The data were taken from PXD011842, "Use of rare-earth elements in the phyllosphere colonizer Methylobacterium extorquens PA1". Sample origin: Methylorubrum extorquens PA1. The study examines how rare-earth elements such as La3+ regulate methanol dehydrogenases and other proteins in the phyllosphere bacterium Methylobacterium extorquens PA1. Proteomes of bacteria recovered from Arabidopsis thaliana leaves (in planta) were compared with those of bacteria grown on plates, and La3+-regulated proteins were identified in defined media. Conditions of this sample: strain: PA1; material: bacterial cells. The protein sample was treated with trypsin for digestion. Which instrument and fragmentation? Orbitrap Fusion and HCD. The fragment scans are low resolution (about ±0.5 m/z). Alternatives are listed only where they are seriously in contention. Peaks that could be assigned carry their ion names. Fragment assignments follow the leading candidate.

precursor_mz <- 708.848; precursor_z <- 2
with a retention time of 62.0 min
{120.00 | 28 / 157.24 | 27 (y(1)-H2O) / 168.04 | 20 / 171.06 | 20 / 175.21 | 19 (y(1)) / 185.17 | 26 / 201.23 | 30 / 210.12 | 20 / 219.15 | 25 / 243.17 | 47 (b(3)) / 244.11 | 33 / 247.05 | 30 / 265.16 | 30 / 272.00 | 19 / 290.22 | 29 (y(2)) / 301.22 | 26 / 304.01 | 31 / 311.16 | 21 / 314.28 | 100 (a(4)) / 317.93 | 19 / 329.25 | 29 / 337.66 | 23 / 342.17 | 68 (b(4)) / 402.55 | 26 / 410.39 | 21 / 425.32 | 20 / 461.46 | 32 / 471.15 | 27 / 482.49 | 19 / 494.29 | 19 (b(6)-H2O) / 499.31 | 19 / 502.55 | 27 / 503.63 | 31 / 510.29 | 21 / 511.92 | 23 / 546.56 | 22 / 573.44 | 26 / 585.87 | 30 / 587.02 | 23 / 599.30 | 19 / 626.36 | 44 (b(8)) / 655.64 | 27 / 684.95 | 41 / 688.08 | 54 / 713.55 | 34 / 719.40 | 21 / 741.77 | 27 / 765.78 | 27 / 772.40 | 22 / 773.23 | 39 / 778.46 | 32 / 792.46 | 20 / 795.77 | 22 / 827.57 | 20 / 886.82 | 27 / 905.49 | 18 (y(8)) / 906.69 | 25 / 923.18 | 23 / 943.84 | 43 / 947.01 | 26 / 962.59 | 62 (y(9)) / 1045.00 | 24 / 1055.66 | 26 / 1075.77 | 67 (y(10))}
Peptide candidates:
1. AGNVIGGGDWSLDR | high
Molecular formula: C60H93N19O21
Theoretical neutral mass: 1415.6793 Da
Share of listed intensity explained: 26%
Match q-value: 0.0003
Protein: Cdp-glucose 4,6-dehydratase (rfbG, A0A2N9AX94)